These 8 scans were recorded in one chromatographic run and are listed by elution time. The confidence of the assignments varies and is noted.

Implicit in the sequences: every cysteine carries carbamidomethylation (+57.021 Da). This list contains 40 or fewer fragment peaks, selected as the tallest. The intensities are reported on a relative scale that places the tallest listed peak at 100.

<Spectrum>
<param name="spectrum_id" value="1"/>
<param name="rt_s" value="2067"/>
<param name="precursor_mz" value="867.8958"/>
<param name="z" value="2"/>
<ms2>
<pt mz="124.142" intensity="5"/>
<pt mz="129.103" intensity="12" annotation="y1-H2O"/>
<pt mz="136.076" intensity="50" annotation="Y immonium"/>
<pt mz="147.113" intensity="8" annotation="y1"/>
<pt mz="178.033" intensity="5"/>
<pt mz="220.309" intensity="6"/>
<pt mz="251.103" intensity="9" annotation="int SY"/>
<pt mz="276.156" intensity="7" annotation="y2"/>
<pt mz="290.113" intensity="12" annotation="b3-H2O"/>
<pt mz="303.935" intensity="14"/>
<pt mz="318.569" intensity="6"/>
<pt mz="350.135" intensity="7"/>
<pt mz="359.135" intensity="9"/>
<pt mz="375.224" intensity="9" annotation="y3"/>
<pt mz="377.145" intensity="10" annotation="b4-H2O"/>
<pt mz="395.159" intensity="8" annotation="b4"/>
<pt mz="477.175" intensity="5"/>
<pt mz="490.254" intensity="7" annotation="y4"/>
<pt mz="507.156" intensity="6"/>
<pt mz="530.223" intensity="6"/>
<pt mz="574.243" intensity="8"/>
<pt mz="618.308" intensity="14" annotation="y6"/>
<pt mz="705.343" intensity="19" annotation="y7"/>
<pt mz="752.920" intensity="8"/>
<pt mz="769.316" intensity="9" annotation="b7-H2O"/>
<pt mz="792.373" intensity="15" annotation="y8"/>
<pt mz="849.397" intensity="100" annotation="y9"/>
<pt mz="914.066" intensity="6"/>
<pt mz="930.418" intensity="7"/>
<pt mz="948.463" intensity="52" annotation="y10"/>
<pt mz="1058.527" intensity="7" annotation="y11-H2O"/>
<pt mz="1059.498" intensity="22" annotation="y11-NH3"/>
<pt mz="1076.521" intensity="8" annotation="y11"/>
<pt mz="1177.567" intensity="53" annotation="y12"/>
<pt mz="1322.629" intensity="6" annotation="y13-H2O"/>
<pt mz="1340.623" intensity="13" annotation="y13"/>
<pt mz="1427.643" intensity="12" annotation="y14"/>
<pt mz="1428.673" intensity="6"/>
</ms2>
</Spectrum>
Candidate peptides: {"GSYSYTQVGSSGADVEK": 0.99}
Modifications: none; Error: +1.5 ppm; Share of listed intensity explained: 82%; Bond coverage: 13 of 16; Precursor neutral mass: 1733.777 Da

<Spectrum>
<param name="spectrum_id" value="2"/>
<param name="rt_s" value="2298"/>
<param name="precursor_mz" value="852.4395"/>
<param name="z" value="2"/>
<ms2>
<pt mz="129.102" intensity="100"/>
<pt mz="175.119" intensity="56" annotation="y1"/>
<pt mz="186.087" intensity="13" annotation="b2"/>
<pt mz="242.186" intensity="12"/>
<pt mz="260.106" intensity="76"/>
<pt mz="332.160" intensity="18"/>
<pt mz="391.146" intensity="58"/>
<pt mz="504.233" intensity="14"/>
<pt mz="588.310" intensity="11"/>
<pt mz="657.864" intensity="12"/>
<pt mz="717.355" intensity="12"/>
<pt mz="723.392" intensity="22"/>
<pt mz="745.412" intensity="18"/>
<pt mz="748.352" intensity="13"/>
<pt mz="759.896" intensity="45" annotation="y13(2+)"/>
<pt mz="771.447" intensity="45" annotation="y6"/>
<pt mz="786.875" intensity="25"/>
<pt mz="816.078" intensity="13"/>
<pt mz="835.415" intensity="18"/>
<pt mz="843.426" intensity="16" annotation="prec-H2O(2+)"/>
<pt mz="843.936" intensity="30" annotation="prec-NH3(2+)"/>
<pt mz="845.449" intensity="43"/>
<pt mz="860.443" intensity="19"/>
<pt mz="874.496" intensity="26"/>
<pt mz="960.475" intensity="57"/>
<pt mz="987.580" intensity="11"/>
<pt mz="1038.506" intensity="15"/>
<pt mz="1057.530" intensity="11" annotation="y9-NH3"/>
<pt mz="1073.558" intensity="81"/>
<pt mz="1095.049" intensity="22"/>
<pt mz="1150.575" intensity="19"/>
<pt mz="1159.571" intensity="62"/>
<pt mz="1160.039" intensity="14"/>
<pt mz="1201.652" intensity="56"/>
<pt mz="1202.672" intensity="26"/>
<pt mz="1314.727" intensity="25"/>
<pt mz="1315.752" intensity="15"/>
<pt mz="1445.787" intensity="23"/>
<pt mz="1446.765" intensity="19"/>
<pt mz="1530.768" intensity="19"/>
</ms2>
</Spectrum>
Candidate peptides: {"GQPYAITSDTPELRR": 0.60}
Precursor neutral mass: 1702.864 Da

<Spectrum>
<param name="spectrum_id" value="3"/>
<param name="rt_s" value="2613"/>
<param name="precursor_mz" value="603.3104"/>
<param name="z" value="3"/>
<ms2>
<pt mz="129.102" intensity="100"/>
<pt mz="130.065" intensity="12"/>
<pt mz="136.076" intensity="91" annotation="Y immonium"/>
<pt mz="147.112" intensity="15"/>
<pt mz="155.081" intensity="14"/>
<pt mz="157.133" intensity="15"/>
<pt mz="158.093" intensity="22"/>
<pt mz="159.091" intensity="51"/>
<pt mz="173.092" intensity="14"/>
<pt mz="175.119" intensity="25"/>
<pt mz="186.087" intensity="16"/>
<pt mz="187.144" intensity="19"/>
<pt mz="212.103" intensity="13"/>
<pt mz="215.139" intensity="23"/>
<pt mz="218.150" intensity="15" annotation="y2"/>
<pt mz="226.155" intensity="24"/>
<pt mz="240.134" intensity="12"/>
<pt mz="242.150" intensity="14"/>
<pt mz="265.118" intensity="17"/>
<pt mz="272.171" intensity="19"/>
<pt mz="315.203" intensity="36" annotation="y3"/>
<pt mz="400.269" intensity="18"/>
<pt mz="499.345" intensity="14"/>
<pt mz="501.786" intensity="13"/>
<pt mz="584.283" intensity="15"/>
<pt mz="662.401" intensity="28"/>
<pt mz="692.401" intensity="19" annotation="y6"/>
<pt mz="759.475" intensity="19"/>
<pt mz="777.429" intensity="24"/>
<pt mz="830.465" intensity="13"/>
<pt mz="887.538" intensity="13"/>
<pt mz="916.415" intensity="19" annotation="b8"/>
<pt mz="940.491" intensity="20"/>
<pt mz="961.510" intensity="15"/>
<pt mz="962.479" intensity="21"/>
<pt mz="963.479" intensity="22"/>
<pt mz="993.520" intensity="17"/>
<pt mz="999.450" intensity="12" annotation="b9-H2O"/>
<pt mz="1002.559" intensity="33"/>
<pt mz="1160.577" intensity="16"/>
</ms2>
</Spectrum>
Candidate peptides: {"TRPPEGYDTVTLYPKA": 0.90}
Modifications: none; Error: -3.2 ppm; Share of listed intensity explained: 21%; Bond coverage: 4 of 15; Precursor neutral mass: 1806.909 Da

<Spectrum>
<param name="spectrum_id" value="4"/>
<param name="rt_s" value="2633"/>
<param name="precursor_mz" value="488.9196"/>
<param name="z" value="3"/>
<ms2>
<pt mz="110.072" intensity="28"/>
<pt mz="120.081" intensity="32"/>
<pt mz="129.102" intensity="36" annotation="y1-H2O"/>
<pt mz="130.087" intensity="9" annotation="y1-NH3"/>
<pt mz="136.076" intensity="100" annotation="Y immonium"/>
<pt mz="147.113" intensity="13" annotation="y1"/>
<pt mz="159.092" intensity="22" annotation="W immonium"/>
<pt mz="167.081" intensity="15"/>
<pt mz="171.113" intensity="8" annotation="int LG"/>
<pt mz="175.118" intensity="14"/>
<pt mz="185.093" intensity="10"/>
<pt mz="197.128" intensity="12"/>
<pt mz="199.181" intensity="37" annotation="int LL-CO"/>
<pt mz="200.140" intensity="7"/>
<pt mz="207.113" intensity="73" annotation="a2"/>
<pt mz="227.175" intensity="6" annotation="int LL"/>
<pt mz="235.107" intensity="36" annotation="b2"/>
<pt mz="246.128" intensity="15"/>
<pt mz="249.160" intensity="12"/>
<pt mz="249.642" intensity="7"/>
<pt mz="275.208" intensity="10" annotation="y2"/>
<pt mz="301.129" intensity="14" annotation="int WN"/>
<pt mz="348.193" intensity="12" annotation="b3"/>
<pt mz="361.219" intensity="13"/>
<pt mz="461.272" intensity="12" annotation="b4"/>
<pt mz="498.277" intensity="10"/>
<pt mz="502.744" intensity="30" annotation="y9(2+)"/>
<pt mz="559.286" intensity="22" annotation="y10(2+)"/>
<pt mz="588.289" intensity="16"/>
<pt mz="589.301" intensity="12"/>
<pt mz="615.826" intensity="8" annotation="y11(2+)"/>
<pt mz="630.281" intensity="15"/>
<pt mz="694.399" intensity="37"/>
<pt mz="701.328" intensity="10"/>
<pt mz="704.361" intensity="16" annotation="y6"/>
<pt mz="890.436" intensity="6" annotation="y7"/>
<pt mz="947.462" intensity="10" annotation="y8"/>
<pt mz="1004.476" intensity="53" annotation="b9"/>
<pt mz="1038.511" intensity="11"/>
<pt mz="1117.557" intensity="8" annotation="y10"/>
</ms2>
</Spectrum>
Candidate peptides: {"AYLLGGWNEGEKK": 0.99}
Modifications: none; Error: -2.7 ppm; Share of listed intensity explained: 66%; Bond coverage: 9 of 12; Precursor neutral mass: 1463.737 Da

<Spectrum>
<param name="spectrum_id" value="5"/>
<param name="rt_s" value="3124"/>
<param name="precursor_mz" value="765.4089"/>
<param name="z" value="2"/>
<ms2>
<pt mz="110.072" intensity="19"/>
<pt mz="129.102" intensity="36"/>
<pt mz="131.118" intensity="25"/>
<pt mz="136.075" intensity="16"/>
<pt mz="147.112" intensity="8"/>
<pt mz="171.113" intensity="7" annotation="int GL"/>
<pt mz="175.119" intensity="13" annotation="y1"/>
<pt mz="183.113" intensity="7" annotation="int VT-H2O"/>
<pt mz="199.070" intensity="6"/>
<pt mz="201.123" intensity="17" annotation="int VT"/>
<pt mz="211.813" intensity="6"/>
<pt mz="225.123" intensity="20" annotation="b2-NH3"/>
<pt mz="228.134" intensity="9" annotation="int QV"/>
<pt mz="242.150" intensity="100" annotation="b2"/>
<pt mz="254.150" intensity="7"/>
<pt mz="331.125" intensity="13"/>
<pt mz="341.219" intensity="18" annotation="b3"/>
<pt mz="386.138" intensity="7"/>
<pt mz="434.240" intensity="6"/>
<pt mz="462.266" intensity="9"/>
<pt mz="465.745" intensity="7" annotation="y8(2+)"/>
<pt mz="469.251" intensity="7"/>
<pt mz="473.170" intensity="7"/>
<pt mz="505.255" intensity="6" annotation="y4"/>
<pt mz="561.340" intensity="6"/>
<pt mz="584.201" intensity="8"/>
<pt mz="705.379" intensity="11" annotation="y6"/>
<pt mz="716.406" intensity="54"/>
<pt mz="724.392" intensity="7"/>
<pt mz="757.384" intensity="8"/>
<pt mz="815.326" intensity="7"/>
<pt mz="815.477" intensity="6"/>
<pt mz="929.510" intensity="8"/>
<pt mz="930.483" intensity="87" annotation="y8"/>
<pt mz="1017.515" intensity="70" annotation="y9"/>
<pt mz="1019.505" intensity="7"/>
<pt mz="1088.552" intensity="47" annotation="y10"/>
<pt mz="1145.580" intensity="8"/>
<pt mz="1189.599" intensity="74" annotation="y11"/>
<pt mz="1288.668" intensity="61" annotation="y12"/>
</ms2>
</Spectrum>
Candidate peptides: {"LQVTASPQSLCGLR": 0.99}
Modifications: only the fixed ones; Error: +0.1 ppm; Share of listed intensity explained: 66%; Bond coverage: 8 of 13; Precursor neutral mass: 1528.803 Da

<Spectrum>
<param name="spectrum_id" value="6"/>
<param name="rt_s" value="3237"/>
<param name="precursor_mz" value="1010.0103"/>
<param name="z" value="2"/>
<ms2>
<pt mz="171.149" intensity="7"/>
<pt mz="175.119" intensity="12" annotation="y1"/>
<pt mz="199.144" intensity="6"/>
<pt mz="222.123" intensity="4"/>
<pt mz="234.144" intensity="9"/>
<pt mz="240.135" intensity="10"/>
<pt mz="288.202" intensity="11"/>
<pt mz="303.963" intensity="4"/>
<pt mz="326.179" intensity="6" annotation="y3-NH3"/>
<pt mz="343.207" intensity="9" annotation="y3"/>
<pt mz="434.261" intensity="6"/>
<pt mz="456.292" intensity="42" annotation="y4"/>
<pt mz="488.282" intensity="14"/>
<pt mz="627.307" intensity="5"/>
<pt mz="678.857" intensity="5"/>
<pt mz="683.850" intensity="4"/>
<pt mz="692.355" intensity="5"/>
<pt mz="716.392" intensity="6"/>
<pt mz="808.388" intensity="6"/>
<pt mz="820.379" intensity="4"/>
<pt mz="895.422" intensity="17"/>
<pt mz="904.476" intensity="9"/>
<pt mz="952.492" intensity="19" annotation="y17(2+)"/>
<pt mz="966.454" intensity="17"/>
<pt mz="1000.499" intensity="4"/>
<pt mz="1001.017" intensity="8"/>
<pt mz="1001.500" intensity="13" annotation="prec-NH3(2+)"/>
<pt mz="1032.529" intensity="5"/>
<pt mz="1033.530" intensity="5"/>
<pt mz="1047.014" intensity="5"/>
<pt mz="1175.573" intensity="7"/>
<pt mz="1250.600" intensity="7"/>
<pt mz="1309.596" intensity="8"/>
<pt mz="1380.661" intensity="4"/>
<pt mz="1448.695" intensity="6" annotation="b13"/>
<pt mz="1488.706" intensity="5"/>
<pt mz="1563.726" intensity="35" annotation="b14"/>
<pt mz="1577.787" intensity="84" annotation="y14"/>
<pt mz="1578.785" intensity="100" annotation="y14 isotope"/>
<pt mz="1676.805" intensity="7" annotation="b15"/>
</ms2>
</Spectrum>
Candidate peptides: {"DRVAQGWSYSAVQDIPAR": 0.90}
Modifications: none; Error: +4.5 ppm; Share of listed intensity explained: 62%; Bond coverage: 6 of 17; Precursor neutral mass: 2018.006 Da

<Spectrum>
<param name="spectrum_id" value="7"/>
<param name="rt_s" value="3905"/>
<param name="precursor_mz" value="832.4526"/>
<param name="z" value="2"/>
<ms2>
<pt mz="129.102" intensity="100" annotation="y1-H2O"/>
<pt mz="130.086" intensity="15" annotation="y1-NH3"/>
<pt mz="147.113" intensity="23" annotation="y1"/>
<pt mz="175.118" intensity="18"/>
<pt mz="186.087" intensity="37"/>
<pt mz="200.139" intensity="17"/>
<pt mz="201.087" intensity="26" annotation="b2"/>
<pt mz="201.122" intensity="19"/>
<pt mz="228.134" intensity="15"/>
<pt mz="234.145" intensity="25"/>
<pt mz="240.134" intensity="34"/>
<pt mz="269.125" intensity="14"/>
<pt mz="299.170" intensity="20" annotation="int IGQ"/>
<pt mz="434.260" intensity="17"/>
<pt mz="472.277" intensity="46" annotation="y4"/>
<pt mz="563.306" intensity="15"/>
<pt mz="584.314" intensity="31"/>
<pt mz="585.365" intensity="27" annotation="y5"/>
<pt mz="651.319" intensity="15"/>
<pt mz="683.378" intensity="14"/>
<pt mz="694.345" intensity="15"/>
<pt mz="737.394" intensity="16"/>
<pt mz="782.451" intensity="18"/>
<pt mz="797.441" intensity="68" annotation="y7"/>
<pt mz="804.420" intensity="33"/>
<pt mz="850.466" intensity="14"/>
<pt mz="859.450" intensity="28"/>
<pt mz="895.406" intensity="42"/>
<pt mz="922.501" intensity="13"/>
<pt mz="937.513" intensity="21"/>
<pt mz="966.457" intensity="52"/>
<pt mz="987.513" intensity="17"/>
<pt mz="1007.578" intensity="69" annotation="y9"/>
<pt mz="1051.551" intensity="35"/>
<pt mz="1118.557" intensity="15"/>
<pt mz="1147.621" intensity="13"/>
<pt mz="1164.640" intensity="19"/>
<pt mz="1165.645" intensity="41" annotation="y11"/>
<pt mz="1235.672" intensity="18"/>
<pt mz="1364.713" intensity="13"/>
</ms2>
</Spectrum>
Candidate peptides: {"EAIGQGTPIPDLPEVK": 0.90}
Modifications: none; Error: +4.7 ppm; Share of listed intensity explained: 40%; Bond coverage: 7 of 15; Precursor neutral mass: 1662.891 Da

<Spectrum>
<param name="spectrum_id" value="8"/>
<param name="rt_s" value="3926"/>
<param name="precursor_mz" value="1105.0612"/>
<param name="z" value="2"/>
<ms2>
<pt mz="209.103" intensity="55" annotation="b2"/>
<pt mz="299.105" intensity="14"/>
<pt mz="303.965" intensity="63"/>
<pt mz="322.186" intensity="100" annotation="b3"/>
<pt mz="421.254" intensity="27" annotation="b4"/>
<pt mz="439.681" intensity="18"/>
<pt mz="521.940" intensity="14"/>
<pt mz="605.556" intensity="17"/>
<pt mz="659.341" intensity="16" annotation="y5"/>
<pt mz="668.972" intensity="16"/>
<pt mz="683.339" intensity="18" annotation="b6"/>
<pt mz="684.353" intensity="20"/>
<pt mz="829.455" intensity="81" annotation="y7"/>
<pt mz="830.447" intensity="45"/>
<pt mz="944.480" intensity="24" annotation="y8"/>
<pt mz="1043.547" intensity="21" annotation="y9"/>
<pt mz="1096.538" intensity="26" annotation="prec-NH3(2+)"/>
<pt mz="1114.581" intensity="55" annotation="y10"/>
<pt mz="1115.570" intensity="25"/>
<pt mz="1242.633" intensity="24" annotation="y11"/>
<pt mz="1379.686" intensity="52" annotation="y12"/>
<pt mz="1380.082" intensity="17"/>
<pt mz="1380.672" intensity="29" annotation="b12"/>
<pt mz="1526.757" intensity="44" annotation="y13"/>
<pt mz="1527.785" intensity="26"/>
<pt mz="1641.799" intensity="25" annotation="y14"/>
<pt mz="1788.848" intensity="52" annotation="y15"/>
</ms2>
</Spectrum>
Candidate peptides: {"AHLVFDFHQAVDGLQEVQR": 0.99}
Modifications: none; Error: +0.1 ppm; Share of listed intensity explained: 70%; Bond coverage: 12 of 18; Precursor neutral mass: 2208.108 Da

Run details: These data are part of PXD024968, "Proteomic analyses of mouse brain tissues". The sample originates from Mus musculus. Enzymatic digestion was performed using trypsin. How were the spectra acquired? On Q Exactive HF, using HCD.